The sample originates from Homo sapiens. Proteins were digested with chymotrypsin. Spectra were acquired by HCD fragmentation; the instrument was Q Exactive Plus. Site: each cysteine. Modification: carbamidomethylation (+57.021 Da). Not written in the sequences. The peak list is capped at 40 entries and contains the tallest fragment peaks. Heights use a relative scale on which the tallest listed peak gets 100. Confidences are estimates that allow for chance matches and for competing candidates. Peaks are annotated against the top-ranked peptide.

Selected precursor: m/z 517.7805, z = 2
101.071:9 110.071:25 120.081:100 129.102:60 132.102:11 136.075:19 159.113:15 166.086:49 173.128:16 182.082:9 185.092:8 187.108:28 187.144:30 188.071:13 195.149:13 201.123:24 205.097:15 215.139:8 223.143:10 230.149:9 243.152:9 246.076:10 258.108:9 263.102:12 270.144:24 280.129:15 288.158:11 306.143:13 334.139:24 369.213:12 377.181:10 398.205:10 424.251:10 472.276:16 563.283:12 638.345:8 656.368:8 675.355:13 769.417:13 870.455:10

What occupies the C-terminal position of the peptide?
Residue: phenylalanine (F).

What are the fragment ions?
[(120.081, "immonium F"), (166.086, "y1"), (472.276, "b4"), (280.129, "y2"), (369.213, "b7-H2O++"), (563.283, "y5"), (263.102, "y2-NH3"), (398.205, "int(PSVN)"), (230.149, "b2"), (638.345, "b6-H2O"), (656.368, "b6")]

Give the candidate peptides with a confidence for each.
{"TKIEPSVNF": "very strong"}

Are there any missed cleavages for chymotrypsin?
None were missed.

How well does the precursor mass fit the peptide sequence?
The mass error is +2.0 ppm, as the calculated m/z is 517.7795.

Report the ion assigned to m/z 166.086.
It is y1 at m/z 166.086: the last residue (F), charge 1+.

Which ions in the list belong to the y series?
y1, y2 and y5.